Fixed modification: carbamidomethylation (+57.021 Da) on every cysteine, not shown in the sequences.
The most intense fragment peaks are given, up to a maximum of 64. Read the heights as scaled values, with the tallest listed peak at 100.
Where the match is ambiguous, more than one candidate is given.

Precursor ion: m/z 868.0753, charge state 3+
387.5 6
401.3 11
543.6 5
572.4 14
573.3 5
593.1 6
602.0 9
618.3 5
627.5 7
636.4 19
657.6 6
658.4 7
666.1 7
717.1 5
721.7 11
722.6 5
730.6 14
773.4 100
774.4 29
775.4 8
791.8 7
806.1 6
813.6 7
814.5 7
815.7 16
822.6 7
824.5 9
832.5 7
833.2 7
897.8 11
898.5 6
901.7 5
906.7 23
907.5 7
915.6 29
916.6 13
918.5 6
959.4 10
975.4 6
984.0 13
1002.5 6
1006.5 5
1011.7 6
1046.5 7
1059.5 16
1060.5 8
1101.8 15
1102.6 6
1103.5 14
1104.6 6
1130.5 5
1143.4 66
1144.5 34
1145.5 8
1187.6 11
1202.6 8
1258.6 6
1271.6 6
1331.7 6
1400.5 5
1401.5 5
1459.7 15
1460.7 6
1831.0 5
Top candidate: ALHSVGAPANGQVEQPSWPCDPER - strong
Modifications: only the fixed ones
Chemical formula: C111H168N34O37S
Explained intensity: 65%
Backbone bonds with an ion: 11 of 23
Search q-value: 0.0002
Protein match: Phosphoenolpyruvate carboxykinase [GTP] (Pepck1, P20007)
Protein positions: 219-242
Labelled peaks:
401.3 → y3
572.4 → y9²⁺
602.0 → b13²⁺
618.3 → b7-H2O
636.4 → b7
721.7 → b15-H2O²⁺ or b15-NH3²⁺
730.6 → b15²⁺
773.4 → y6
774.4 → y6 M+1
814.5 → y13²⁺
822.6 → b17²⁺
906.7 → b18-H2O²⁺
915.6 → b18²⁺
918.5 → b10
959.4 → y7
984.0 → y17²⁺
1046.5 → y8
1101.8 → b21²⁺
1103.5 → b12
1104.6 → b12 M+1
1143.4 → y9
1144.5 → y9 M+1
1202.6 → b13
1271.6 → y10
1331.7 → b14
1400.5 → y11
1459.7 → b15
1460.7 → b15 M+1

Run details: Biological source: Drosophila melanogaster. The sample: material: whole larvae; genotype: act-Gal4, Gal80ts > UAS-Ihog-RFP; treatment: RFP-Trap pull-down of Ihog-RFP; time: 18 h transgene expression; extract: RFP-Trap immunoprecipitate. The peptides come from proteins digested with trypsin. Instrument and fragmentation method: LTQ Orbitrap Velos, CID. Fragment tolerance: 0.5 m/z.